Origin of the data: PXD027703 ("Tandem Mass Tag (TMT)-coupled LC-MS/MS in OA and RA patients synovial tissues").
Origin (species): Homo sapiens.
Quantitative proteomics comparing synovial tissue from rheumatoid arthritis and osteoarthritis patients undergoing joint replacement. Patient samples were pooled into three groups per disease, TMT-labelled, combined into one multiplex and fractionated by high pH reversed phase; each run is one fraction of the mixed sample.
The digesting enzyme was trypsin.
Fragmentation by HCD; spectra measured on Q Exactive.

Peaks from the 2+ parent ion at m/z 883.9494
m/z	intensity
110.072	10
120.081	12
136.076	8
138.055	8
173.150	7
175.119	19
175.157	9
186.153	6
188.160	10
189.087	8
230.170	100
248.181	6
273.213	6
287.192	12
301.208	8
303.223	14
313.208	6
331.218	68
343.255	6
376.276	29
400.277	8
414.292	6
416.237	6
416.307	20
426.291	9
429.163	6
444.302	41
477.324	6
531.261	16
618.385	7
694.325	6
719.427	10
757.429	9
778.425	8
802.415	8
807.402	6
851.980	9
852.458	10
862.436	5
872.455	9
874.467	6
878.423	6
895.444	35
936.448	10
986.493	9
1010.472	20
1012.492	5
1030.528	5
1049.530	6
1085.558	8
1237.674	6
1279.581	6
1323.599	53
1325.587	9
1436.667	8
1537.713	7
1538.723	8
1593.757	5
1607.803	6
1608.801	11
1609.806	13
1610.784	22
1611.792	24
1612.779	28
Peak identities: 230.170 whole tag, 331.218 b1+, 1323.599 y11+, 444.302 b2+, 895.444 y7+, 416.307 a2+, 1010.472 y8+, 175.119 y1+, 303.223 a1+, 120.081 imm(F), 426.291 b2-H2O+, 757.429 b5+, 872.455 b6+, 986.493 b7+, 1085.558 b8+, 429.163 int(PTDD), 878.423 y7-NH3+
Interpretation: [+229.1629]-TIPTDDNVVC[+57.0215]FTR (0.99)
Calculated monoisotopic mass: 1765.8872 Da
Mass error: -1.7 ppm
Explained intensity: 50%
Cleavages seen: 7 of 12
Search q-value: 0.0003
Source protein: Retinaldehyde dehydrogenase 3 (ALDH1A3, P47895)
Observed mass: 1765.884 Da
Order taken from the database: P3-D5, V9-T12